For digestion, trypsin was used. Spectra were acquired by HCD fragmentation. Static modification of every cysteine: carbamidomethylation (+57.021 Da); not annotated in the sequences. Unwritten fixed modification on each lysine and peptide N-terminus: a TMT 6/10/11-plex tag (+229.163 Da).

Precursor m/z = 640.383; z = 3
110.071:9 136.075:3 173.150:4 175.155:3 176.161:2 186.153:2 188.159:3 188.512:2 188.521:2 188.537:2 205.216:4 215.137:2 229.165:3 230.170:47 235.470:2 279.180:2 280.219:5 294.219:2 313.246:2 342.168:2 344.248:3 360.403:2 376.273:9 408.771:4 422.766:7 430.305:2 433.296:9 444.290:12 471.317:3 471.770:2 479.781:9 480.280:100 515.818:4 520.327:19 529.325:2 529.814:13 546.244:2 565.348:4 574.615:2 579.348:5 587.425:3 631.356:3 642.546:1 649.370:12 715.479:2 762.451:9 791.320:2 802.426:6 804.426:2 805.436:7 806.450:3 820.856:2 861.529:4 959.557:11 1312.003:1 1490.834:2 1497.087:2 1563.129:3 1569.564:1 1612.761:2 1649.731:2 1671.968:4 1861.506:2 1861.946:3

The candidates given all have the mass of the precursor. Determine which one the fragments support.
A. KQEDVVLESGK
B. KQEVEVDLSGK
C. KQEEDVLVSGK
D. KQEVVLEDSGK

A, which is KQEDVVLESGK. A count of matched b and y ions gives 14 for A, 7 for B, 7 for C and 7 for D.

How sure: 0.99
Annotation:
376.273: y(1)
433.296: y(2)
520.327: y(3)
649.370: y(4)
762.451: y(5)
861.529: y(6)
587.425: b(1)
294.219: b(1)²⁺
715.479: b(2)
422.766: b(3)²⁺
959.557: b(4)
480.280: b(4)²⁺
529.814: b(5)²⁺
579.348: b(6)²⁺
631.356: y(4)-H2O
471.770: b(4)-NH3²⁺
230.170: cleaved tag